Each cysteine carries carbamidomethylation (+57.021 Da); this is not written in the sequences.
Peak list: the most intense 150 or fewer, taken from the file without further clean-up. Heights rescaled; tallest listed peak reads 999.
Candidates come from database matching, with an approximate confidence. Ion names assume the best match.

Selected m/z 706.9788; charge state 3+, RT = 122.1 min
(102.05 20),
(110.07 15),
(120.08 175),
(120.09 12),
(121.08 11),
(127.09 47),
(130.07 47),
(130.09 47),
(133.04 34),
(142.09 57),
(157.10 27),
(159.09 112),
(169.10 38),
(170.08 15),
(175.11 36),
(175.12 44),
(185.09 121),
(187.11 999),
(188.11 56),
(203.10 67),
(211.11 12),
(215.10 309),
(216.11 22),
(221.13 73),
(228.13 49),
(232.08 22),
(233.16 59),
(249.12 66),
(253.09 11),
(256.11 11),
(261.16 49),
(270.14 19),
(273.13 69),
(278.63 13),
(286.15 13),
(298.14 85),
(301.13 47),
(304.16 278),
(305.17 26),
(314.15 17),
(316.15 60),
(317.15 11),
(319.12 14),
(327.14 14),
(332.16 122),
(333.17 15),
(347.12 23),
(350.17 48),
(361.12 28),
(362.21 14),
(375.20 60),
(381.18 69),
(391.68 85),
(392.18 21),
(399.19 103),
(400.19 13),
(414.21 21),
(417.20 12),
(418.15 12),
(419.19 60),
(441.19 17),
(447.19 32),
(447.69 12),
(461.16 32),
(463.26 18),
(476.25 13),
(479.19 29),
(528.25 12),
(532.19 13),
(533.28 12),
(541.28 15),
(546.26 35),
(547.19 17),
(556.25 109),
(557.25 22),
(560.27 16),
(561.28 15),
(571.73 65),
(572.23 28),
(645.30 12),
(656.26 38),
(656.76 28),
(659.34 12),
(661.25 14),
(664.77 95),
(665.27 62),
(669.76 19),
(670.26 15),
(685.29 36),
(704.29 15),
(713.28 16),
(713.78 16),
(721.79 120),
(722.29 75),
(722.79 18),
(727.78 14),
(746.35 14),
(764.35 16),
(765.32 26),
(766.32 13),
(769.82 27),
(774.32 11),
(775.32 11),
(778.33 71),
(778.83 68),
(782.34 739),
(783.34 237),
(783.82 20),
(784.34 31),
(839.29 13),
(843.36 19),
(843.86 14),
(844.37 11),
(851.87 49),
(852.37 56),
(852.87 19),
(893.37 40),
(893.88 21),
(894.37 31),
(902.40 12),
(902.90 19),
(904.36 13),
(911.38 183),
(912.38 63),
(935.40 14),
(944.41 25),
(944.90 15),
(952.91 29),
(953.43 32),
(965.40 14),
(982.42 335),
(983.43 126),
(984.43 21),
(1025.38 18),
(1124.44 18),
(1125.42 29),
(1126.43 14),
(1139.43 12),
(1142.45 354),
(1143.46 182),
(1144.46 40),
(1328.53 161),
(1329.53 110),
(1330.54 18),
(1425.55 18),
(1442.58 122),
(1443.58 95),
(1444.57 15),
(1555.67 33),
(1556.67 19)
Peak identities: 102.05 -> Imm-E; 110.07 -> Imm-H; 120.08 -> Imm-F; 121.08 -> Imm-F isotope; 133.04 -> Imm-C(cam); 159.09 -> Imm-W; 175.11 -> internal TT-CO; 175.12 -> y1; 185.09 -> internal TT-H2O; 187.11 -> a2; 188.11 -> a2 isotope; 203.10 -> internal TT; 215.10 -> b2; 216.11 -> b2 isotope; 221.13 -> internal TF-CO; 228.13 -> internal LN; 232.08 -> internal CA; 233.16 -> internal FL-CO; 249.12 -> internal TF; 253.09 -> internal HD; 261.16 -> internal FL; 273.13 -> internal NW-CO; 278.63 -> y4 2+; 298.14 -> b3-H2O; 301.13 -> internal NW; 304.16 -> y2; 305.17 -> y2 isotope; 316.15 -> b3; 319.12 -> internal WC-CO; 332.16 -> internal TTF-H2O; 333.17 -> internal TTF-H2O isotope; 347.12 -> internal WC; 350.17 -> internal TTF; 361.12 -> internal CAE; 362.21 -> internal TFL; 375.20 -> internal FLN; 391.68 -> y6 2+; 392.18 -> y6 2+ isotope; 399.19 -> b4-H2O; 400.19 -> b4-H2O isotope; 414.21 -> internal LNW; 417.20 -> b4; 419.19 -> y3; 447.19 -> y7-H2O 2+; 447.69 -> y7-H2O 2+ isotope; 461.16 -> internal NWC; 463.26 -> internal TTFL; 476.25 -> internal TFLN; 479.19 -> internal PEHD; 532.19 -> internal NWCA; 546.26 -> b5-H2O; 547.19 -> internal WCAE; 556.25 -> y4; 557.25 -> y4 isotope; 561.28 -> internal FLNW; 571.73 -> y9 2+; 572.23 -> y9 2+ isotope; 656.26 -> y10-NH3 2+; 656.76 -> y10-NH3 2+ isotope; 659.34 -> b6-H2O; 664.77 -> y10 2+; 665.27 -> y10 2+ isotope; 685.29 -> y5; 713.28 -> y11-NH3 2+; 713.78 -> y11-NH3 2+ isotope; 721.79 -> y11 2+; 722.29 -> y11 2+ isotope; 722.79 -> y11 2+ 2nd isotope; 765.32 -> y6-NH3; 769.82 -> y12-NH3 2+; 778.33 -> y12 2+; 778.83 -> y12 2+ isotope; 782.34 -> y6; 783.34 -> y6 isotope; 843.36 -> y13-NH3 2+; 843.86 -> y13-NH3 2+ isotope; 844.37 -> y13-NH3 2+ 2nd isotope; 851.87 -> y13 2+; 852.37 -> y13 2+ isotope; 852.87 -> y13 2+ 2nd isotope; 893.37 -> y7-H2O; 894.37 -> y7-H2O isotope; 902.40 -> y14 2+; 902.90 -> y14 2+ isotope; 911.38 -> y7; 912.38 -> y7 isotope; 952.91 -> y15 2+; 965.40 -> y8-NH3; 982.42 -> y8; 983.43 -> y8 isotope; 984.43 -> y8 2nd isotope; 1124.44 -> y9-H2O; 1125.42 -> y9-NH3; 1126.43 -> y9-NH3 isotope; 1142.45 -> y9; 1143.46 -> y9 isotope; 1144.46 -> y9 2nd isotope; 1328.53 -> y10; 1329.53 -> y10 isotope; 1330.54 -> y10 2nd isotope; 1425.55 -> y11-NH3; 1442.58 -> y11; 1443.58 -> y11 isotope; 1444.57 -> y11 2nd isotope
ID: DVTTFLNWCAEPEHDER 99%
PTMs: only the fixed ones; Theoretical neutral mass: 2117.9113 Da; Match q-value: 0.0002; Protein match: Cytochrome c1, heme protein, mitochondrial (CYT1, P07143); Protein positions: 250-266; Organism: Saccharomyces cerevisiae; Measured neutral mass: 2117.915 Da

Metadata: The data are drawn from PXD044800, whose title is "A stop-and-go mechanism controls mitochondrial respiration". This sample is of Saccharomyces cerevisiae origin. The sample: material: mitochondria. Digestion of the proteins employed trypsin. Mass spectrometer: Orbitrap Exploris 480.